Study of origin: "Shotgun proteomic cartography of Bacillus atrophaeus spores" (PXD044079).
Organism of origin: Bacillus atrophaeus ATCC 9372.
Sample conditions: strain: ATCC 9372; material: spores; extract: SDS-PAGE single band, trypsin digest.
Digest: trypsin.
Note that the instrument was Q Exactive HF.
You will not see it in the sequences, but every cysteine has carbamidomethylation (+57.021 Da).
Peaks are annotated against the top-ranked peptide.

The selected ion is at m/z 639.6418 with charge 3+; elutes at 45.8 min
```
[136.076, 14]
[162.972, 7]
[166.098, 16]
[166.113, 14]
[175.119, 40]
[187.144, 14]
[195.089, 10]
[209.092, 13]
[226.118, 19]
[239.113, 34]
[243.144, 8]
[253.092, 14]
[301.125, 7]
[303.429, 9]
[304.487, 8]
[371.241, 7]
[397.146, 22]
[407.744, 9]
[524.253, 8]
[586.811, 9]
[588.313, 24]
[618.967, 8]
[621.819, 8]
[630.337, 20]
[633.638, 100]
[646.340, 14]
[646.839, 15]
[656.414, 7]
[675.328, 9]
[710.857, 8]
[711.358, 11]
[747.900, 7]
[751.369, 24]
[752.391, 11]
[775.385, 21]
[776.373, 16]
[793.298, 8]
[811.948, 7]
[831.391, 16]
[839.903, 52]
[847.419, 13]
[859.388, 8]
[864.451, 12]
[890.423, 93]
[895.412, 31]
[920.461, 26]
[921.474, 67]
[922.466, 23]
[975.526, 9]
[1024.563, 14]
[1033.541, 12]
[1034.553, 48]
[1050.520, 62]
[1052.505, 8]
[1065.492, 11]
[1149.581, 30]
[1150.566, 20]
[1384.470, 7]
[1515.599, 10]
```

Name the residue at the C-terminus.
That is arginine (R).

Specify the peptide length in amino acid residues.
16 residues.

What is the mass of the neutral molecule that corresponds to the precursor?
Neutral mass: 1915.904 Da; formula: (m/z − 1.00728) × 3.

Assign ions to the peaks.
175.119 → y1
166.113 → y2++
588.313 → y5
407.744 → y7++
646.340 → y11++
710.857 → y12++
775.385 → y13++
839.903 → y14++
890.423 → y15++
239.113 → b2
831.391 → y14-NH3++
793.298 → b7-H2O
633.638 → precursor-H2O+++
136.076 → imm Y
646.839 → y11++ iso1
711.358 → y12++ iso1

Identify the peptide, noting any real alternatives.
HTEEEGQYELIAGERR
Assignment confidence: secure, 99%
Competing matches: n/a
Probably co-isolated: KVEGIYGNIER (2+), giving y6 751.369, y7 864.451, y8 921.474, y9 1050.520, y10 1149.581